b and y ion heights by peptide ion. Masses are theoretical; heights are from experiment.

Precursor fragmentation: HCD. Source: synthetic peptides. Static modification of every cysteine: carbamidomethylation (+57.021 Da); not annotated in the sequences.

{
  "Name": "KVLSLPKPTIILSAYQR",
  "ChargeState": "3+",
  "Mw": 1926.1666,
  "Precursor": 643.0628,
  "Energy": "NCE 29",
  "peak_mz": [175.119, 228.171, 303.178, 341.255, 369.201, 425.743, 428.287, 432.289, 466.241, 482.813, 539.355, 541.371, 581.335, 595.897, 624.310, 638.424, 645.382, 652.439, 693.909, 737.394, 750.451, 766.519, 793.967, 850.509, 900.043, 963.562, 1064.610, 1077.703, 1161.663, 1190.787, 1386.810],
  "rel_int": [24, 13, 4, 15, 4, 1, 9, 4, 13, 5, 15, 35, 24, 12, 86, 8, 4, 8, 32, 77, 8, 8, 18, 100, 30, 13, 9, 8, 31, 4, 5],
  "assignment": ["y1", "b2", "y2", "b3", "y6(2+)", "y7(2+)", "b4", "b8(2+)", "y3", "b9(2+)", "b10(2+)", "b5", "y10(2+)", "b11(2+)", "y5", "b6", "y11(2+)", "b12(2+)", "y12(2+)", "y6", "y13(2+)", "b7", "y14(2+)", "y15(2+)", "y16(2+)", "y8", "y9", "b10", "y10", "b11", "y12"]
}

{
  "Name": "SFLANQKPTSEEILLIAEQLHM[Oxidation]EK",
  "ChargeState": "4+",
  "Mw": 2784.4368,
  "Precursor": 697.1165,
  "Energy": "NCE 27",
  "peak_mz": [147.113, 235.108, 276.155, 348.192, 419.229, 423.191, 465.721, 501.240, 557.782, 560.250, 614.324, 661.330, 666.347, 666.825, 670.866, 673.334, 709.045, 723.367, 727.408, 751.731, 779.909, 789.425, 789.746, 791.929, 801.392, 813.425, 836.451, 851.119, 856.450, 899.966, 900.142, 930.435, 950.490, 999.017, 1001.472, 1063.064, 1114.556, 1227.640, 1332.643, 1340.724],
  "rel_int": [3, 71, 3, 24, 6, 7, 3, 7, 15, 11, 17, 3, 7, 4, 17, 7, 6, 1, 8, 3, 1, 3, 29, 6, 4, 75, 1, 100, 3, 4, 1, 8, 1, 36, 18, 6, 10, 4, 1, 1],
  "assignment": ["y1", "b2", "y2", "b3", "b4", "y3", "y7(2+)", "y8(2+)", "y9(2+)", "y4", "y10(2+)", "b6", "y17(3+)", "b12(2+)", "y11(2+)", "y5", "y18(3+)", "b13(2+)", "y12(2+)", "y19(3+)", "b14(2+)", "b7", "y20(3+)", "y13(2+)", "y6", "y21(3+)", "b15(2+)", "y22(3+)", "y14(2+)", "y15(2+)", "y23(3+)", "y7", "y16(2+)", "y17(2+)", "y8", "y18(2+)", "y9", "y10", "b12", "y11"]
}

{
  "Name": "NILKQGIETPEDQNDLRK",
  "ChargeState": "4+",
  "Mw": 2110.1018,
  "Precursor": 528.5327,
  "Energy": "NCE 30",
  "peak_mz": [147.113, 303.214, 372.188, 384.242, 387.217, 405.870, 416.298, 444.730, 469.313, 509.252, 531.325, 557.778, 590.971, 597.372, 608.302, 645.368, 654.393, 666.360, 672.823, 729.365, 757.876, 767.477, 773.426, 821.905, 888.453, 1017.496, 1114.549],
  "rel_int": [4, 2, 17, 1, 3, 2, 11, 4, 4, 6, 4, 100, 3, 3, 35, 8, 11, 2, 26, 3, 10, 3, 8, 3, 11, 6, 10],
  "assignment": ["y1", "y2", "y9(3+)", "b7(2+)", "y6(2+)", "y10(3+)", "y3", "y7(2+)", "b4", "y8(2+)", "y4", "y9(2+)", "y15(3+)", "b5", "y10(2+)", "y5", "b6", "y17(3+)", "y11(2+)", "y12(2+)", "y13(2+)", "b7", "y6", "y14(2+)", "y7", "y8", "y9"]
}

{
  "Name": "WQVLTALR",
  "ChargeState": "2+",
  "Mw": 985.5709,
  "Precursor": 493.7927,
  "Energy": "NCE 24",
  "peak_mz": [175.119, 288.203, 315.145, 359.240, 400.753, 414.214, 460.288, 527.298, 573.372, 672.440, 800.499],
  "rel_int": [3, 2, 46, 4, 2, 12, 13, 1, 35, 100, 19],
  "assignment": ["y1", "y2", "b2", "y3", "y7(2+)", "b3", "y4", "b4", "y5", "y6", "y7"]
}

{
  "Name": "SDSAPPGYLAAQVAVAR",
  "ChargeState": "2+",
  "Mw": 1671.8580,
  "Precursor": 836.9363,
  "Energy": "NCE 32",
  "peak_mz": [175.119, 203.066, 246.156, 290.098, 361.135, 416.262, 608.346, 643.389, 656.872, 714.426, 785.463, 898.547, 1061.610, 1118.632, 1215.684, 1312.737],
  "rel_int": [1, 2, 2, 3, 1, 2, 8, 2, 100, 4, 8, 7, 2, 3, 15, 12],
  "assignment": ["y1", "b2", "y2", "b3", "b4", "y4", "y12(2+)", "y6", "y13(2+)", "y7", "y8", "y9", "y10", "y11", "y12", "y13"]
}

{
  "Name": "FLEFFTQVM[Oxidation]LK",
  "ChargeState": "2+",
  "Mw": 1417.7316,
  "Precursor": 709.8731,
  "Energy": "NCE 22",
  "peak_mz": [147.113, 260.197, 261.160, 390.202, 407.232, 506.301, 537.271, 579.797, 634.359, 636.339, 684.339, 735.407, 785.387, 882.475, 913.445, 1012.514, 1029.544, 1158.586, 1272.633],
  "rel_int": [10, 9, 81, 57, 20, 20, 30, 31, 18, 10, 17, 61, 4, 77, 11, 10, 84, 100, 3],
  "assignment": ["y1", "y2", "b2", "b3", "y3", "y4", "b4", "y9(2+)", "y5", "y10(2+)", "b5", "y6", "b6", "y7", "b7", "b8", "y8", "y9", "b10"]
}

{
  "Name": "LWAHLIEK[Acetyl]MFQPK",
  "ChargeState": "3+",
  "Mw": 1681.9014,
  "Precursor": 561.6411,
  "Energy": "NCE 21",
  "peak_mz": [244.166, 300.171, 311.179, 325.670, 367.721, 372.224, 410.723, 432.242, 475.244, 517.295, 519.293, 531.786, 582.815, 621.351, 650.333, 656.350, 656.858, 692.376, 720.379, 734.435, 785.416, 820.439, 863.477, 949.481, 1033.583, 1062.565, 1175.649],
  "rel_int": [25, 15, 2, 3, 4, 7, 17, 13, 13, 54, 47, 3, 11, 10, 41, 10, 10, 100, 10, 17, 66, 18, 12, 15, 14, 3, 3],
  "assignment": ["y2", "b2", "b5(2+)", "y5(2+)", "b6(2+)", "y3", "y6(2+)", "b7(2+)", "y7(2+)", "b8(2+)", "y4", "y8(2+)", "b9(2+)", "b5", "y5", "b10(2+)", "y10(2+)", "y11(2+)", "b11(2+)", "b6", "y12(2+)", "y6", "b7", "y7", "b8", "y8", "y9"]
}

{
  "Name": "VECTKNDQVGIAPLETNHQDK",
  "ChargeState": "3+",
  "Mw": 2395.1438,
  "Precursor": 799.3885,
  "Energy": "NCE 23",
  "peak_mz": [147.113, 229.118, 389.149, 390.198, 488.214, 527.257, 537.748, 541.267, 566.259, 576.786, 618.292, 622.801, 633.328, 641.300, 658.319, 661.839, 711.373, 742.348, 775.402, 847.361, 871.390, 889.937, 953.984, 975.420, 984.474, 1003.984, 1004.508, 1074.488, 1081.527, 1125.526, 1131.510, 1152.564, 1244.594, 1265.648, 1315.631, 1322.670],
  "rel_int": [2, 8, 4, 2, 10, 3, 5, 64, 29, 32, 2, 18, 3, 3, 18, 8, 5, 8, 2, 3, 8, 4, 3, 9, 5, 2, 5, 8, 100, 3, 20, 23, 11, 3, 18, 9],
  "assignment": ["y1", "b2", "b3", "y3", "b8(2+)", "y4", "b9(2+)", "y9(2+)", "b10(2+)", "y10(2+)", "b5", "b11(2+)", "y11(2+)", "y5", "b12(2+)", "y12(2+)", "y13(2+)", "y6", "y14(2+)", "b7", "y7", "y16(2+)", "y17(2+)", "b8", "y8", "b18(2+)", "y18(2+)", "b9", "y9", "b20(2+)", "b10", "y10", "b11", "y11", "b12", "y12"]
}

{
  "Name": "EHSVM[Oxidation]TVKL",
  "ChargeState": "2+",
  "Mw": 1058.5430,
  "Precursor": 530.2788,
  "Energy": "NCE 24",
  "peak_mz": [260.197, 267.109, 354.141, 460.313, 464.731, 465.758, 607.348, 701.292, 706.417, 793.449, 800.361],
  "rel_int": [56, 75, 6, 6, 12, 38, 12, 6, 12, 100, 50],
  "assignment": ["y2", "b2", "b3", "y4", "b8(2+)", "y8(2+)", "y5", "b6", "y6", "y7", "b7"]
}

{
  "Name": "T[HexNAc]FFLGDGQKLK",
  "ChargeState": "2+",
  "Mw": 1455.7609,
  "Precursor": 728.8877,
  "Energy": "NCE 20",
  "peak_mz": [147.113, 260.197, 452.203, 503.290, 573.372, 599.271, 745.420, 858.504, 1005.573],
  "rel_int": [16, 12, 16, 44, 100, 19, 94, 86, 71],
  "assignment": ["y1", "y2", "b2", "y9(2+)", "y5", "b3", "y7", "y8", "y9"]
}

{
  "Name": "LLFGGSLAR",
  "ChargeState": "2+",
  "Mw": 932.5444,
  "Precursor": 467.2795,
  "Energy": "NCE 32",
  "peak_mz": [175.119, 227.175, 354.195, 359.240, 446.272, 503.294, 560.315, 707.383, 820.468],
  "rel_int": [5, 16, 3, 1, 2, 11, 48, 100, 9],
  "assignment": ["y1", "b2", "y7(2+)", "y3", "y4", "y5", "y6", "y7", "y8"]
}

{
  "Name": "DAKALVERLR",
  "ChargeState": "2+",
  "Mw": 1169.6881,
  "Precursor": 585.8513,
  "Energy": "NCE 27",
  "peak_mz": [175.119, 288.203, 315.166, 386.203, 428.772, 444.304, 492.819, 499.287, 528.338, 573.347, 598.356, 785.499, 856.536, 883.500, 996.584],
  "rel_int": [19, 3, 2, 7, 5, 12, 8, 5, 100, 3, 2, 3, 5, 2, 8],
  "assignment": ["y1", "y2", "b3", "b4", "y7(2+)", "y3", "y8(2+)", "b5", "y9(2+)", "y4", "b6", "y6", "y7", "b8", "b9"]
}

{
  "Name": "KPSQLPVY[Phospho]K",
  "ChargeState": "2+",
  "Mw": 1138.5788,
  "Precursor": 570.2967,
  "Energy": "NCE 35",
  "peak_mz": [147.113, 226.155, 313.187, 326.195, 390.142, 441.246, 489.211, 506.249, 554.330, 586.264, 699.348, 750.451, 914.438, 993.481, 1011.491],
  "rel_int": [9, 20, 1, 2, 45, 2, 7, 13, 12, 100, 17, 11, 19, 5, 21],
  "assignment": ["y1", "b2", "b3", "b6(2+)", "y2", "b4", "y3", "y8(2+)", "b5", "y4", "y5", "b7", "y7", "b8", "y8"]
}

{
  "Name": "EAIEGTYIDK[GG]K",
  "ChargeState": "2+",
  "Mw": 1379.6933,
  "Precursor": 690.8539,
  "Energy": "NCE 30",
  "peak_mz": [147.113, 201.087, 314.171, 389.251, 441.240, 443.214, 469.751, 500.235, 504.278, 534.272, 590.814, 601.283, 617.362, 626.333, 764.346, 780.425, 881.473, 938.494, 1067.537, 1180.621],
  "rel_int": [6, 72, 21, 54, 1, 7, 2, 2, 41, 5, 10, 1, 31, 2, 2, 42, 25, 100, 68, 11],
  "assignment": ["y1", "b2", "b3", "y2", "y6(2+)", "b4", "y7(2+)", "b5", "y3", "y8(2+)", "y9(2+)", "b6", "y4", "y10(2+)", "b7", "y5", "y6", "y7", "y8", "y9"]
}